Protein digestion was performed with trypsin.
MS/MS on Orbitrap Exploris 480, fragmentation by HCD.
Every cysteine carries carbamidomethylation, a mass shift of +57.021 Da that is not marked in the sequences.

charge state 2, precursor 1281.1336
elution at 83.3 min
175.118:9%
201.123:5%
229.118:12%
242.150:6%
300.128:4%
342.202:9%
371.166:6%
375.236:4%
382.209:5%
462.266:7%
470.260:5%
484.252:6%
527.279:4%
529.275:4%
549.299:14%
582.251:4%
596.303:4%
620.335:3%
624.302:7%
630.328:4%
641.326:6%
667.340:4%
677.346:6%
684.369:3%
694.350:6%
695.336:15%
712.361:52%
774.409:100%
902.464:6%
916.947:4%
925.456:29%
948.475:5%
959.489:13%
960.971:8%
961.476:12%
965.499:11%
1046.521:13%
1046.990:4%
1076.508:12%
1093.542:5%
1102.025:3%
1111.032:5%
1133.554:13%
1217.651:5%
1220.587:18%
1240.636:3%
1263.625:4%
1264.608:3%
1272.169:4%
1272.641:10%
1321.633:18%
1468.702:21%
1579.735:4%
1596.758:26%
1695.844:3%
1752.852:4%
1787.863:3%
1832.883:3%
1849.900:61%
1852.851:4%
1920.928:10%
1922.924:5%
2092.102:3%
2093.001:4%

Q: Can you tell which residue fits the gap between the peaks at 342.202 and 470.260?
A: They sit 128.058 apart, and that matches glutamine (Q) (residue mass 128.059).

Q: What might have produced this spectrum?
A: DLLQGNAPGVQFTSSSGQPGASSSLR
Est. probability: 0.99
Runners-up: nothing close

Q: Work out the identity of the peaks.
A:
175.118: y1
375.236: y3
462.266: y4
549.299: y5
620.335: y6
774.409: y8
902.464: y9
959.489: y10
1046.521: y11
1133.554: y12
1220.587: y13
1321.633: y14
1468.702: y15
1596.758: y16
1752.852: y18
1849.900: y19
925.456: y19 2+
1920.928: y20
960.971: y20 2+
229.118: b2
342.202: b3
470.260: b4
527.279: b5
641.326: b6
712.361: b7
965.499: b10
1240.636: b12
1787.863: b18
1579.735: y16-NH3
1832.883: y19-NH3
916.947: y19-NH3 2+
1102.025: y23-NH3 2+
624.302: b6-NH3
694.350: b7-H2O
695.336: b7-NH3
948.475: b10-NH3
201.123: a2
684.369: a7
242.150: int. LQ
300.128: int. QGN
371.166: int. QGNA
382.209: int. PGVQ
529.275: int. PGVQF
630.328: int. PGVQFT
961.476: y20 2+ 13C

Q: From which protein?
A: SusC/RagA family TonB-linked outer membrane protein (DWW10_10320, A0A412Y9A3, Bacteroides intestinalis), residues 249 to 274; it is shared, with other genes numbering 5.